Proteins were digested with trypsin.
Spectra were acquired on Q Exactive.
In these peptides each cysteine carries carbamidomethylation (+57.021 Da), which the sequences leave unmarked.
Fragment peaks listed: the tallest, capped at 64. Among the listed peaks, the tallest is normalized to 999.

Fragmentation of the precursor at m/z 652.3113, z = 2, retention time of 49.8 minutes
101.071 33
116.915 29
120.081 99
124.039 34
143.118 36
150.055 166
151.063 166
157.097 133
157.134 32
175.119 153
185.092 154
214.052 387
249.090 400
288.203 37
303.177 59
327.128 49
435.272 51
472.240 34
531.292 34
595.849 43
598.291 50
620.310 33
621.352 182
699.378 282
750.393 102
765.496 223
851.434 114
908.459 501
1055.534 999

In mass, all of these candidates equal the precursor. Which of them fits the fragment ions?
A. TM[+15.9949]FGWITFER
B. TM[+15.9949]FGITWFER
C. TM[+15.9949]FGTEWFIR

Candidate C: TM[+15.9949]FGTEWFIR. How many b and y ions match? 5 for A, 5 for B and 9 for C.

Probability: 0.99
Ion assignments: 120.081: immonium F | 175.119: y1 | 185.092: b2-CH4SO | 249.090: b2 | 288.203: y2 | 435.272: y3 | 620.310: precursor-CH4SO²⁺ | 621.352: y4 | 750.393: y5 | 851.434: y6 | 908.459: y7 | 1055.534: y8
Likely also present: SGLDVVITEVNQPALDAGR (3+, m/z 652.01): 303.177: y3 | 472.240: b5 | 531.292: y5 | 699.378: y7